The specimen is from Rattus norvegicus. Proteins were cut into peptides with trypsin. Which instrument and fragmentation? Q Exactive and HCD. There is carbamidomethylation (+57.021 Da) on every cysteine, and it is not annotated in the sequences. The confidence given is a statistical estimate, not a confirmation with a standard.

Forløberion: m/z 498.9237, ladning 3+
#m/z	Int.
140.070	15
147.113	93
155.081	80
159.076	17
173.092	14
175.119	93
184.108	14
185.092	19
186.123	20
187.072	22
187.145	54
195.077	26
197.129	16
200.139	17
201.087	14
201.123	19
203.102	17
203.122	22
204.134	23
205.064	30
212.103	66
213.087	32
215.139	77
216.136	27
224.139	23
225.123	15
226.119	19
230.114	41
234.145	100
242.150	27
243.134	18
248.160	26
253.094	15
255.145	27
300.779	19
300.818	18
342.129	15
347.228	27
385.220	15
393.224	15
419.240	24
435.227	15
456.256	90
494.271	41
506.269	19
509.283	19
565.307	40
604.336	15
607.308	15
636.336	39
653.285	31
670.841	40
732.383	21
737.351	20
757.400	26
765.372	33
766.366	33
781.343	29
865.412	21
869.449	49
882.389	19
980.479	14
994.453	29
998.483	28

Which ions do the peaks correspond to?
147.11 (y1) | 234.15 (y2) | 347.23 (y3) | 604.34 (y5) | 732.38 (y6) | 869.45 (y7) | 435.23 (y7++) | 998.48 (y8) | 670.84 (y12++) | 155.08 (b2) | 212.10 (b3) | 216.14 (y2-H2O) | 980.48 (y8-H2O) | 184.11 (a3) | 226.12 (int PGA) | 230.11 (int GAT)

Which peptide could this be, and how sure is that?
GPGATLEHQQEISK
How sure: 0.99